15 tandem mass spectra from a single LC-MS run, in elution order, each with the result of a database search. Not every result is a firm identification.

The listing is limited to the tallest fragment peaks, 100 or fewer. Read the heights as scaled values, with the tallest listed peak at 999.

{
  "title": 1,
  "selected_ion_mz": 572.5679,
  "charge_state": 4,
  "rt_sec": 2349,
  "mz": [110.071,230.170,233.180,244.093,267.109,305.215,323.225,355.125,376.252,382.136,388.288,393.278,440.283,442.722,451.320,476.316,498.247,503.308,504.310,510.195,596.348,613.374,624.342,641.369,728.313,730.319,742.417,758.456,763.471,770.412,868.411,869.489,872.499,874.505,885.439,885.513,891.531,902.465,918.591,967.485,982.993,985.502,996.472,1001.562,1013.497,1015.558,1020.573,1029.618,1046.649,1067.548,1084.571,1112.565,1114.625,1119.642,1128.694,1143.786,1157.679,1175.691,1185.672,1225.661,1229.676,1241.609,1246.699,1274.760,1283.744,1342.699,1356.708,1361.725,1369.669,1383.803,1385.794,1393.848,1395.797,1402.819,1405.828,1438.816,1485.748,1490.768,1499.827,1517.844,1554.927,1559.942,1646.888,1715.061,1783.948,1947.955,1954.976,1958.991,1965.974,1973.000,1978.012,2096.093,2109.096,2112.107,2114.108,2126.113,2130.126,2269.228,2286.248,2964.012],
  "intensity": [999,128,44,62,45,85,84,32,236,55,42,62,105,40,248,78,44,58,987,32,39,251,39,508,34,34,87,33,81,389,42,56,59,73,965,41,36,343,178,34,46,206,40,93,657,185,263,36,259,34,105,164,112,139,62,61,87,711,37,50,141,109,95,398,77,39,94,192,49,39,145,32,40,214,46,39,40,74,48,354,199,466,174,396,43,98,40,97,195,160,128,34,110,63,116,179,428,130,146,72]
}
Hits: unidentified

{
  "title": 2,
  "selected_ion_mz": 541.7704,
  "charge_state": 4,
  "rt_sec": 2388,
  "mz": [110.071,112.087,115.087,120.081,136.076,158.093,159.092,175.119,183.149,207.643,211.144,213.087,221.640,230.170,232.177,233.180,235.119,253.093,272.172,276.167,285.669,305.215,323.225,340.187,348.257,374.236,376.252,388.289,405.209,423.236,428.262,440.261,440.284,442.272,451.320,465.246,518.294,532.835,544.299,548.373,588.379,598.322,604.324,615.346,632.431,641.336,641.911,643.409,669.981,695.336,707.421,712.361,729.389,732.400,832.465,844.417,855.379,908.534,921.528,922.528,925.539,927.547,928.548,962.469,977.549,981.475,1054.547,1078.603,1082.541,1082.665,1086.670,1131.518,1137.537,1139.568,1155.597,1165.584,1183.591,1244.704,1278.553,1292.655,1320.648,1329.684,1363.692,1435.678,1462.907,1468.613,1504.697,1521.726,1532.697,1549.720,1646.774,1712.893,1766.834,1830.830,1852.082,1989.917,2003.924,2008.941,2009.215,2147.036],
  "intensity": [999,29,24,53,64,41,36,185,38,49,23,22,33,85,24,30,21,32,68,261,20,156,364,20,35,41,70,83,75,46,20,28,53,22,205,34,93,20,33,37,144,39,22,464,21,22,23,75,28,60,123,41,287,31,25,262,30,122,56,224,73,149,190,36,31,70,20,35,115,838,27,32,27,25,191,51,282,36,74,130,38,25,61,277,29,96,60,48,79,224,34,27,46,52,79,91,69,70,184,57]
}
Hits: no confident match

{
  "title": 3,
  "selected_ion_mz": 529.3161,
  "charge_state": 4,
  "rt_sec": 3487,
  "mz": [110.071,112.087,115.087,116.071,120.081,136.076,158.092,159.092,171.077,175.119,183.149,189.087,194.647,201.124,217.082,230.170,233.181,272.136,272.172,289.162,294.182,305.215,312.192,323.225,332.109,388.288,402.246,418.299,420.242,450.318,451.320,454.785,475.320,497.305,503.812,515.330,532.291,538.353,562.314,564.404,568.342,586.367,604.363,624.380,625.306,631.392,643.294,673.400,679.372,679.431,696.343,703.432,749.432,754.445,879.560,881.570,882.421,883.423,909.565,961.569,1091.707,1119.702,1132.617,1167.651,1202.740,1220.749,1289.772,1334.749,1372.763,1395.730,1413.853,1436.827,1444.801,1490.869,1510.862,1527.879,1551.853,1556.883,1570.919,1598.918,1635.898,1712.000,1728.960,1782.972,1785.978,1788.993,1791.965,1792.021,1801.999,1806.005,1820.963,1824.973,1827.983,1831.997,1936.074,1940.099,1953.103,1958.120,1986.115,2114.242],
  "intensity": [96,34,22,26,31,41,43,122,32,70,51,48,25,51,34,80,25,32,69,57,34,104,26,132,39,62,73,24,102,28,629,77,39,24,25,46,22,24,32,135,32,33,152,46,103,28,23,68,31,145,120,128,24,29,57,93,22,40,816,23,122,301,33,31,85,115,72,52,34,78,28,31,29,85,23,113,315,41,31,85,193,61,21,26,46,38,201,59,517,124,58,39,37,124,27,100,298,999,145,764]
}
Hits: unidentified

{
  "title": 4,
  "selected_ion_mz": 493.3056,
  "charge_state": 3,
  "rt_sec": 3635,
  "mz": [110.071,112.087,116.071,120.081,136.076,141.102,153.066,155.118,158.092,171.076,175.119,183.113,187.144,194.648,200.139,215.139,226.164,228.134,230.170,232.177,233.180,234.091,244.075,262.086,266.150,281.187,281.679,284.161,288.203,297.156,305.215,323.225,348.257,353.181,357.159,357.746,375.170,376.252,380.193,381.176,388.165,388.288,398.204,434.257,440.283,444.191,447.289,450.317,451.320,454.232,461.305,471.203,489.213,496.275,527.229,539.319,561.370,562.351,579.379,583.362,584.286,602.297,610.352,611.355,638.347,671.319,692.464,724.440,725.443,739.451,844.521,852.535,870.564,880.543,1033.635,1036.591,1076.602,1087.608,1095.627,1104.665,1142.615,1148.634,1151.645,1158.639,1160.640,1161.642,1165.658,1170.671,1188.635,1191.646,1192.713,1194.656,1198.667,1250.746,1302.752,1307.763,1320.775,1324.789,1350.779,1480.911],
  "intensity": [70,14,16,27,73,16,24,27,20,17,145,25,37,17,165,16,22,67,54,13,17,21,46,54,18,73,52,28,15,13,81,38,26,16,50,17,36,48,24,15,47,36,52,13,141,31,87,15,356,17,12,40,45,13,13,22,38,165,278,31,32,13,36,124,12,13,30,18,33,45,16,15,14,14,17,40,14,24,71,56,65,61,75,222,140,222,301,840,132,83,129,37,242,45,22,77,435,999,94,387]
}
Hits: unassigned

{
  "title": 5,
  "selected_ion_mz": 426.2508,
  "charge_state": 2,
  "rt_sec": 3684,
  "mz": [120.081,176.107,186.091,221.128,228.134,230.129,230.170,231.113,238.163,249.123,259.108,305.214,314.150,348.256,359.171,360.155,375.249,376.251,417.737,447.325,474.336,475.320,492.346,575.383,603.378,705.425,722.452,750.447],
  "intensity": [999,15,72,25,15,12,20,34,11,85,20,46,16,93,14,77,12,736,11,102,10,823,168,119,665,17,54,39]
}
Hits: not identified

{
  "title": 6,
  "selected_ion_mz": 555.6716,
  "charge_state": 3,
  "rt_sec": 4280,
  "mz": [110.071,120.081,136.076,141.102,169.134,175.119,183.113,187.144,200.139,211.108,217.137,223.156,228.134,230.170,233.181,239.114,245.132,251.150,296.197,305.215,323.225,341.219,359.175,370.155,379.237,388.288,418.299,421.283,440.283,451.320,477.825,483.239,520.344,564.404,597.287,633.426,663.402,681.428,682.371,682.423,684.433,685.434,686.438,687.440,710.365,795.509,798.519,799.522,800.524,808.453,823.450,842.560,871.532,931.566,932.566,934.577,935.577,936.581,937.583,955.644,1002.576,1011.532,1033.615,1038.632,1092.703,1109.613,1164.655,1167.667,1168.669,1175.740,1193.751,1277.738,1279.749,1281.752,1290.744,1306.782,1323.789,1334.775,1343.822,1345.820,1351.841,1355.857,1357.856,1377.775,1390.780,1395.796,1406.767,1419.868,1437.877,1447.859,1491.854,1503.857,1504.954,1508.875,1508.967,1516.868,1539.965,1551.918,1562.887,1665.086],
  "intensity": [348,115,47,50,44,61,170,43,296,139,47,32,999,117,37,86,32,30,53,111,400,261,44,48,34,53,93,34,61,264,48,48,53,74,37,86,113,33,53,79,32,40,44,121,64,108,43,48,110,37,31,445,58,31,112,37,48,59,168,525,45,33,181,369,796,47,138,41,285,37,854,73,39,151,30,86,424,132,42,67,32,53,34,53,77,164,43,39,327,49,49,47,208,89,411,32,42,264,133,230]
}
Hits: unidentified

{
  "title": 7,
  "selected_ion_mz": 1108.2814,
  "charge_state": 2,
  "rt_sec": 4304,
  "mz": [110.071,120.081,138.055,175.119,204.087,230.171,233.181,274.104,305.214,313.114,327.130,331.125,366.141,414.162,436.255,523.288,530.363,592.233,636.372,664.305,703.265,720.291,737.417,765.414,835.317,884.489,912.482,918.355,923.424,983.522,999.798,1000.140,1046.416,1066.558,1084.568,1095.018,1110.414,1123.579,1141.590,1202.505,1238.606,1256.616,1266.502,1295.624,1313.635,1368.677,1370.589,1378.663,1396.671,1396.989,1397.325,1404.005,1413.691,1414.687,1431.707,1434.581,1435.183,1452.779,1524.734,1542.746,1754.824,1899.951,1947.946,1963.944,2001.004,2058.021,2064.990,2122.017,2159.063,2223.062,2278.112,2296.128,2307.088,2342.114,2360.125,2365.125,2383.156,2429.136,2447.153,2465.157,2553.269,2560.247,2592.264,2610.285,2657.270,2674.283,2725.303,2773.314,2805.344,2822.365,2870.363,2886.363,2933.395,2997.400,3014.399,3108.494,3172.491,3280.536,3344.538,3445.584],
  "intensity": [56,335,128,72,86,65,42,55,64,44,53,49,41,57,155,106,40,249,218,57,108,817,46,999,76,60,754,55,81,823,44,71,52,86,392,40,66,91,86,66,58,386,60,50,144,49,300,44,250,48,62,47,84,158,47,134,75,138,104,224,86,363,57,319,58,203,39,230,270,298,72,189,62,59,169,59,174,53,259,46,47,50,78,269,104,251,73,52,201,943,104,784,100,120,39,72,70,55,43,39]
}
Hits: unknown

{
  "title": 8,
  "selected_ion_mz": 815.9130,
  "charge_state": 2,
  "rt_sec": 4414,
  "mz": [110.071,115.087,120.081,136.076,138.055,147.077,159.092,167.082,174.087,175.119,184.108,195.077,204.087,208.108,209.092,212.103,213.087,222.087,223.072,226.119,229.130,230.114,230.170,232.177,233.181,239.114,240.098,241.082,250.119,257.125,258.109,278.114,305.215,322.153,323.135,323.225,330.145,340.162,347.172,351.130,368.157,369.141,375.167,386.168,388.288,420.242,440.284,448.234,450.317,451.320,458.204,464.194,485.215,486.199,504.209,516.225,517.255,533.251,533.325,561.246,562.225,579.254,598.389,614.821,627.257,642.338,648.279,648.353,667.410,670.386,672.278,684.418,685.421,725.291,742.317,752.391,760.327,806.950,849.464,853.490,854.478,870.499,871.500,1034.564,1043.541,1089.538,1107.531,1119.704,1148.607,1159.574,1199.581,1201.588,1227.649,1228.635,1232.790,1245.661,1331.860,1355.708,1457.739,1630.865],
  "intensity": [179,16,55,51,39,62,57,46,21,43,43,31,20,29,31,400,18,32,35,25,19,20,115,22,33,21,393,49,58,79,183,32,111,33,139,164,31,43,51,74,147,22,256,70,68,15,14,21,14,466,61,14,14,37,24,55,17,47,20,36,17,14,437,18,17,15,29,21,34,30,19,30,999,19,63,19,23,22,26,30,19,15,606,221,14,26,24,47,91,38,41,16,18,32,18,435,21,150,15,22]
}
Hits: no peptide assigned

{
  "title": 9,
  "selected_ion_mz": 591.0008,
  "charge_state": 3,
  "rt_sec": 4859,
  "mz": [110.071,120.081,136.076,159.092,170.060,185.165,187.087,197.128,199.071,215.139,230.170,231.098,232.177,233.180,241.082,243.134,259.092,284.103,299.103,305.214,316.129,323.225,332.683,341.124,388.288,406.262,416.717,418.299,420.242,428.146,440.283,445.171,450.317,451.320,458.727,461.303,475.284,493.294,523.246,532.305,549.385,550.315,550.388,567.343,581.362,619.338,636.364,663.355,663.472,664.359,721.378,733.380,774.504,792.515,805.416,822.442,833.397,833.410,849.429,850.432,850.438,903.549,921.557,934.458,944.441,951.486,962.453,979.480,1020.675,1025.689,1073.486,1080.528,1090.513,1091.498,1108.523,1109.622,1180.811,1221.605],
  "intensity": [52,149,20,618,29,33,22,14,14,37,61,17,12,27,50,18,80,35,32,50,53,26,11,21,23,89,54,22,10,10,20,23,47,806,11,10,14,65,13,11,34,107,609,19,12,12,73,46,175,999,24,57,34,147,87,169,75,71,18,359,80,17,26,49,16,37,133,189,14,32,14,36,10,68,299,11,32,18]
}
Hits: no confident match

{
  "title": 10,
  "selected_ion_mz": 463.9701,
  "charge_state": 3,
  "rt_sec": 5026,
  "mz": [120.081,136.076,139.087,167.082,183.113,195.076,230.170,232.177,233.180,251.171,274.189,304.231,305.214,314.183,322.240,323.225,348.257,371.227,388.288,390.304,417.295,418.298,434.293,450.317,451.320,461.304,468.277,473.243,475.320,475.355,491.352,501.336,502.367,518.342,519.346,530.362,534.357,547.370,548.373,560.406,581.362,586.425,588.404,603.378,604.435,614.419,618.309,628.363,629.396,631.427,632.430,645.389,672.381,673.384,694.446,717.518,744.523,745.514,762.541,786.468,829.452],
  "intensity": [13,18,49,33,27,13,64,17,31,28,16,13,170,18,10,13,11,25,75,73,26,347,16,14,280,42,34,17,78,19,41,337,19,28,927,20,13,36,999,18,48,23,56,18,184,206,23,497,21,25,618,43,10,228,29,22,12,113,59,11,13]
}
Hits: no reliable match

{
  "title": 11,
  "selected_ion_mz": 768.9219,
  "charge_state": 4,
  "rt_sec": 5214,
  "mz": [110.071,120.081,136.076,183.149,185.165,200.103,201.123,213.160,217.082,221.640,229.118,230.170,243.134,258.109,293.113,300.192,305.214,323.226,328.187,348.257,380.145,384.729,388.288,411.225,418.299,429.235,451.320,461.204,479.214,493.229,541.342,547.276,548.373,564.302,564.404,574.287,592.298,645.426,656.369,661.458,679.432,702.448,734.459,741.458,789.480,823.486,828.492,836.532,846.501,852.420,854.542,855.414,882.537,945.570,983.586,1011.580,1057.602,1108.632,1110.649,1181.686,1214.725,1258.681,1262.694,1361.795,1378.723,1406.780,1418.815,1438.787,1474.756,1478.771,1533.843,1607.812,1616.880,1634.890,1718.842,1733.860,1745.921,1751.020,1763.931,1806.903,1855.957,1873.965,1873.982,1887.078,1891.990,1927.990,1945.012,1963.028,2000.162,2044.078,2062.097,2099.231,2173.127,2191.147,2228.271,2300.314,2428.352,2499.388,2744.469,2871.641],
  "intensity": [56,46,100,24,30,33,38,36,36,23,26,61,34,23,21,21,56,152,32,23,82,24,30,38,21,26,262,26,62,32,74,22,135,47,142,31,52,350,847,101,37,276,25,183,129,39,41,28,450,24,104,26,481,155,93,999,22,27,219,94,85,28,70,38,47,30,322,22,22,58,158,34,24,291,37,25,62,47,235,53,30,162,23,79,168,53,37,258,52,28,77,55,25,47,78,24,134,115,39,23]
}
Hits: unidentified

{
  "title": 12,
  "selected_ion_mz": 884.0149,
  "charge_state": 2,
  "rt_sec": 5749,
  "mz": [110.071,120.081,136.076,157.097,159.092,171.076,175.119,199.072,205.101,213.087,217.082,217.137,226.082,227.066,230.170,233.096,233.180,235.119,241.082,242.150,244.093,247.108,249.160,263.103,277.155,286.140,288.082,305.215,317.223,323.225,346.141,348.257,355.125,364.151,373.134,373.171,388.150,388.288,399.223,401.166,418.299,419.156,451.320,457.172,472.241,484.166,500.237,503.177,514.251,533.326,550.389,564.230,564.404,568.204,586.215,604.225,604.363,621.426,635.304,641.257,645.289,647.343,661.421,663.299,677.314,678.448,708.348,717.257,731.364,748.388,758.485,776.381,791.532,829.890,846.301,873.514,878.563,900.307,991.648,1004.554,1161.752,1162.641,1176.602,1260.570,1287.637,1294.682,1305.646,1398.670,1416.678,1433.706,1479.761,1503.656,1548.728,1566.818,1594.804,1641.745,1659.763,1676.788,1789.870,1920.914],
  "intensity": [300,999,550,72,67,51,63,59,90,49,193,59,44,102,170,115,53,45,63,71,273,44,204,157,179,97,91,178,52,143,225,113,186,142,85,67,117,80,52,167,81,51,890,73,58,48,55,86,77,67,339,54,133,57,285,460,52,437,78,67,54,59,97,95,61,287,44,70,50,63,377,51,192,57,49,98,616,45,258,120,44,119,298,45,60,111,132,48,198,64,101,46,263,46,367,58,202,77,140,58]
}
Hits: unidentified

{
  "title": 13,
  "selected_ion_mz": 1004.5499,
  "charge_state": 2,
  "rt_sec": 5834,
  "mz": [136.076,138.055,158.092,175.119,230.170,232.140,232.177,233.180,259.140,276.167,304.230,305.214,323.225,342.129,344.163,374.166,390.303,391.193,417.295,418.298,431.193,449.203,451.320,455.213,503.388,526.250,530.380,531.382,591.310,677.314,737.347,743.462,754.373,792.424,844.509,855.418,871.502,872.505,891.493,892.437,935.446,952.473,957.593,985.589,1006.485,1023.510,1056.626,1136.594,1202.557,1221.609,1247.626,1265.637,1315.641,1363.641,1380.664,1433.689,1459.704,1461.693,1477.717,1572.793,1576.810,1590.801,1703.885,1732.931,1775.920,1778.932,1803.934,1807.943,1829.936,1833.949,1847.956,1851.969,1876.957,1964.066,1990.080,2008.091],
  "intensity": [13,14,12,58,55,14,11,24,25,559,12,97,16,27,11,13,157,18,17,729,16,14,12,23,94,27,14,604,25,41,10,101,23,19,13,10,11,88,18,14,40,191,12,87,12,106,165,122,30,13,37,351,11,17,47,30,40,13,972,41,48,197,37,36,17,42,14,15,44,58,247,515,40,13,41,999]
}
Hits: unassigned

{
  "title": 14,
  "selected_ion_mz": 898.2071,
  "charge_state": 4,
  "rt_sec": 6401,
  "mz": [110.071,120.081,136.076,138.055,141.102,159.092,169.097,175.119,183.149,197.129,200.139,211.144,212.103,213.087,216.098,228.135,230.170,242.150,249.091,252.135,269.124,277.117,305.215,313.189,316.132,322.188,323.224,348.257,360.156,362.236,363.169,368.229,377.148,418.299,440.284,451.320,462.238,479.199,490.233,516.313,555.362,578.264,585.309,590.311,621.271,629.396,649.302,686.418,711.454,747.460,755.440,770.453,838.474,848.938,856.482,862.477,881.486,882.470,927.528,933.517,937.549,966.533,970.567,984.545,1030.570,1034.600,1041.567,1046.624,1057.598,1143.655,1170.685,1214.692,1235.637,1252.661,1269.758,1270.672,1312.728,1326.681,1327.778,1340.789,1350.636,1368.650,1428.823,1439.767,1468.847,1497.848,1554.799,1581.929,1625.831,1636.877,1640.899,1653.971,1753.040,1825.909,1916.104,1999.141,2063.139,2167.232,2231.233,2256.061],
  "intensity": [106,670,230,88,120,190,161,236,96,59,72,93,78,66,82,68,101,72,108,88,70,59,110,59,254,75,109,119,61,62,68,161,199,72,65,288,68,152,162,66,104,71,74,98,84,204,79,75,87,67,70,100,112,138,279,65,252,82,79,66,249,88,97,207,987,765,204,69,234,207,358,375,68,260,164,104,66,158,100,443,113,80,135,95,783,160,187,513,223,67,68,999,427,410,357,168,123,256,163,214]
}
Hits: none found

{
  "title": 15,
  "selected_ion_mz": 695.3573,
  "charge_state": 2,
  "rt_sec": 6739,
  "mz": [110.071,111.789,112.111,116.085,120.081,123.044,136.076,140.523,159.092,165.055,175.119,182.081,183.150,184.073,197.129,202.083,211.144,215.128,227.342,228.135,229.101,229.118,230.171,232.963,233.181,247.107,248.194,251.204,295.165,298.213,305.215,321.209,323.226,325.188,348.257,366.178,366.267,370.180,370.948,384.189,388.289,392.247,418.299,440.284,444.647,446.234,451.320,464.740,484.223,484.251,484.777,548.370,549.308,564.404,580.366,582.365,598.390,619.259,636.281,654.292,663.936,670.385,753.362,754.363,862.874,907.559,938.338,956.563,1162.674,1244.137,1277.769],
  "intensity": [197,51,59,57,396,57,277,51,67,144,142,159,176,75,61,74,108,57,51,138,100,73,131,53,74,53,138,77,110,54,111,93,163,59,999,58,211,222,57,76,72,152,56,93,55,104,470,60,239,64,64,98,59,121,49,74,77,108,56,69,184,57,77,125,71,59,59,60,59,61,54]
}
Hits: not identified

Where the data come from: Organism of origin: Rattus norvegicus. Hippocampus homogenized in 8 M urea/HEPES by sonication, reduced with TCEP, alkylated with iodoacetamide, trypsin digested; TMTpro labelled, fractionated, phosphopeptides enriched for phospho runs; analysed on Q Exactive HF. Sample details: material: hippocampus; time: young adult (8 weeks old at start); tmt mix: ethanol gavage and water gavage rats; fraction: 1. Cleaved with trypsin. These spectra were measured on Q Exactive HF.